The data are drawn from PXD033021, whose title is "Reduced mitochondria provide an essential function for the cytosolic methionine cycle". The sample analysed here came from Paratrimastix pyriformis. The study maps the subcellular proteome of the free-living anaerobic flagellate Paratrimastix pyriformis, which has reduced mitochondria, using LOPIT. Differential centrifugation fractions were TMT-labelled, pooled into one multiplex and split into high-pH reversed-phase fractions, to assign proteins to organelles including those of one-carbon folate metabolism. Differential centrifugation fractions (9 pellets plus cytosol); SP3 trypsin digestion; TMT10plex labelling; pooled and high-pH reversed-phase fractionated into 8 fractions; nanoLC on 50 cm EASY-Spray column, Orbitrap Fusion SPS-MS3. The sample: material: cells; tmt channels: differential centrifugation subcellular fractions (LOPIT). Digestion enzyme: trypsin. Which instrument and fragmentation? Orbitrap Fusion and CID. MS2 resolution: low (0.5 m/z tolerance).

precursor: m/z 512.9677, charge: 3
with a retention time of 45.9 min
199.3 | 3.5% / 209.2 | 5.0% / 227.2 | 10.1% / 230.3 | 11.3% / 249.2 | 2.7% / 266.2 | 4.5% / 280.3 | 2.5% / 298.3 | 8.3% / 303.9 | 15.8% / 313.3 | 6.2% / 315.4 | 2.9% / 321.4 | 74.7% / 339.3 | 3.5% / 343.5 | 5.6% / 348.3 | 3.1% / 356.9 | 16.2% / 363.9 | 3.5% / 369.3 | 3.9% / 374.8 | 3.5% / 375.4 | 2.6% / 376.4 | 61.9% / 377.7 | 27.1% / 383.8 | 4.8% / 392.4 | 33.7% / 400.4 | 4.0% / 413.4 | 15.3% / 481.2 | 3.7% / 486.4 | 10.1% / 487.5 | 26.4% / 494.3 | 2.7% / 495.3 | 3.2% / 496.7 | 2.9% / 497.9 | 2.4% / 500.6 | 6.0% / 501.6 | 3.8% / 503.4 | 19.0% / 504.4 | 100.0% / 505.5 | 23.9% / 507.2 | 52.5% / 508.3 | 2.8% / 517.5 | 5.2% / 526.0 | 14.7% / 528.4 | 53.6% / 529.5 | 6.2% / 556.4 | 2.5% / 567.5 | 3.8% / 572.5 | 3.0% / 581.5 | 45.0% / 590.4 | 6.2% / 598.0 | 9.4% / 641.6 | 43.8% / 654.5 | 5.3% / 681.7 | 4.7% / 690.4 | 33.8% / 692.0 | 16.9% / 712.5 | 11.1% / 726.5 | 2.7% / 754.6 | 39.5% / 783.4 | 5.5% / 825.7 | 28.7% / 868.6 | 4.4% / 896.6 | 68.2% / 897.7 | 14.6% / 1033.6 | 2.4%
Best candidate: (tmt)-IGQPEAAHQK(tmt)
Probability: 0.99
Modifications: a TMT 6/10/11-plex tag on the N-terminus and a TMT 6/10/11-plex tag on K10 | Elemental formula: C62[13C]8H115N17[15N]2O19 | Theoretical neutral mass: 1535.8826 Da | Error: -0.8 ppm | Explained intensity: 68% | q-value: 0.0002 | Protein: Phosphatase PAP2 family protein (PAPYR_1976, A0ABQ8UQH2) | Organism: Paratrimastix pyriformis | Observed mass: 1535.881 Da
Fragment annotation:
- y1 +K(tmt), 376.4
- y2 +Q, 504.4
- y3 +H, 641.6
- y3 2+, 321.4
- y4 +A, 712.5
- y4 2+, 356.9
- y5 +A, 783.4
- y5 2+, 392.4
- y9 2+, 598.0
- b2 +(tmt)-IG, 400.4
- b3 +Q, 528.4
- b5 +PE, 754.6
- b5 2+, 377.7
- b6 2+ +A, 413.4
- b7 +A, 896.6
- b8 +H, 1033.6
- b8 2+, 517.5
- b9 2+ +Q, 581.5
- y2-H2O, 486.4
- a1, 315.4
- prec-H2O 3+, 507.2
- b3 isotope, 529.5
- b7 isotope, 897.7